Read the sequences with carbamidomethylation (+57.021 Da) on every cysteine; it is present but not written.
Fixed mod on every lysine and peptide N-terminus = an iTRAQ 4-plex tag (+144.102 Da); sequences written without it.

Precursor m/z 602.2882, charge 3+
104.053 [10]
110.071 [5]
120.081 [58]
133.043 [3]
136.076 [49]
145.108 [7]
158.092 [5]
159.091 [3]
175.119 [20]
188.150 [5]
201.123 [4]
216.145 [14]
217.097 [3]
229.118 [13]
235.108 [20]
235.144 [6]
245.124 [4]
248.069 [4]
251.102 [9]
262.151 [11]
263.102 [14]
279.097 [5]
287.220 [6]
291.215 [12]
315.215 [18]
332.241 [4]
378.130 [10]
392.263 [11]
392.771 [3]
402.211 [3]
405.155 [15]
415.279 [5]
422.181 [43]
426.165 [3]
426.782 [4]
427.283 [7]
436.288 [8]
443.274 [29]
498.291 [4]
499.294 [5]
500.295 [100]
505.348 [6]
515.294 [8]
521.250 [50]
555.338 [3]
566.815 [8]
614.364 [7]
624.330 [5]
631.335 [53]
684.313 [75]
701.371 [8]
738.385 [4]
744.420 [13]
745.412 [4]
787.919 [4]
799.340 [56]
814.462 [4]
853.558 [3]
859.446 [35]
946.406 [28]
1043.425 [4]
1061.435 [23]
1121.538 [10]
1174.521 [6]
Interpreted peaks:
175.119 → y1 +R
262.151 → y2 +S
422.181 → y3 +C
521.250 → y4 +V
684.313 → y5 +Y
799.340 → y6 +D
946.406 → y7 +F
1061.435 → y8 +D
1174.521 → y9 +L
216.145 → b1 +A
315.215 → b2 +V
443.274 → b3 +Q
500.295 → b4 +G
631.335 → b5 +M
744.420 → b6 +L
859.446 → b7 +D
1121.538 → b9 +FD
158.092 → y1-NH3
245.124 → y2-NH3
405.155 → y3-NH3
1043.425 → y8-H2O
188.150 → a1
287.220 → a2
415.279 → a3
201.123 → int(LD-CO)
229.118 → int(LD)
235.108 → int(DF-CO)
248.069 → int(CS)
251.102 → int(DY-CO)
263.102 → int(DF)
279.097 → int(DY)
378.130 → int(DFD)
426.165 → int(FDY)
104.053 → immonium M
120.081 → immonium F
133.043 → immonium C(cam)
136.076 → immonium Y
145.108 → tag ion
Proposed peptide: AVQGMLDFDYVCSR (99%)
Modified residues: only the fixed ones
Error: +1.2 ppm
Intensity explained: 85%
Bonds covered: 13 of 13
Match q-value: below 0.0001
Protein: ATP-citrate synthase (Acly, Q91V92)
Protein's organism: Mus musculus
Observed mass: 1803.843 Da

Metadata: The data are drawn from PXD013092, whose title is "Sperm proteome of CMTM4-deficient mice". In terms of species, the sample is from Mus musculus. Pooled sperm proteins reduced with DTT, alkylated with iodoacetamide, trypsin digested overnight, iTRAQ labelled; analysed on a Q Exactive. The sample: material: sperm; itraq mix: Cmtm4 knockout and wild type. Proteins were cut into peptides with trypsin. Instrument used: Q Exactive.